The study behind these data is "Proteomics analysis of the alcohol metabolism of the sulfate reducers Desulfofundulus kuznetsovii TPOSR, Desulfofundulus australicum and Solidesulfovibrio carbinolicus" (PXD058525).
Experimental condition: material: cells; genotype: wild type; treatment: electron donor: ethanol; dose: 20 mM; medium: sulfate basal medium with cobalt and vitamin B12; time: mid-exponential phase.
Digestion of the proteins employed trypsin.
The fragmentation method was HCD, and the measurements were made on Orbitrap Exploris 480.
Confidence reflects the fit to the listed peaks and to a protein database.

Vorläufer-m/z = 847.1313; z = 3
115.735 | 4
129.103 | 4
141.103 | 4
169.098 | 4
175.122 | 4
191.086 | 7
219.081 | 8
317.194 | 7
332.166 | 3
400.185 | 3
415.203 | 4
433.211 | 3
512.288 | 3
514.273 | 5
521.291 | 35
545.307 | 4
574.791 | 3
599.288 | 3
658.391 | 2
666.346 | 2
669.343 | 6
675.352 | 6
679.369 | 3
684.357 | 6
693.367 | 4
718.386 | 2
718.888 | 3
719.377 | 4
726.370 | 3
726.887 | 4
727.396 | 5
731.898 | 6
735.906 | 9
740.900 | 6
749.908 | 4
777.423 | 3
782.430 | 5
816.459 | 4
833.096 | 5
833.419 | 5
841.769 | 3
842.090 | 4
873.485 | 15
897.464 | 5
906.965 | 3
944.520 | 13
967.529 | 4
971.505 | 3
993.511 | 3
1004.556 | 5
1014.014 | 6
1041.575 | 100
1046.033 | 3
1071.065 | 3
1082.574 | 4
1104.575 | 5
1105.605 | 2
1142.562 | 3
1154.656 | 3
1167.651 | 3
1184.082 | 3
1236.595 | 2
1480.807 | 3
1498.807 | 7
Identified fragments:
int(PA-CO) 141.103
int(PA) 169.098
y1 175.122
a2 191.086
b2 219.081
y3 317.194
b3 332.166
b4-H2O 415.203
b4 433.211
y11-H2O++ 512.288
b5-H2O 514.273
y11++ 521.291
y5 545.307
y6 658.391
b6 669.343
b13-H2O++ 684.357
b13++ 693.367
b14-H2O++ 740.900
b14++ 749.908
b7 782.430
y8 816.459
y9 873.485
b8 897.464
y10 944.520
y20++ 1004.556
y11 1041.575
b10 1082.574
y12 1154.656
b14-H2O 1480.807
b14 1498.807
Possible sequences:
  SMLTVHIDGKTTTIPAGGTILDAAR, probability 0.99
Elemental formula: C109H187N31O36S | Backbone bonds with an ion: 17 of 24 | Protein match: NADH:ubiquinone oxidoreductase (C3Y92_00840, A0A4V0YQC9) | Observed mass: 2538.372 Da | Order taken from the database: S1-M2, G9-K10, G18-T19, L21-D22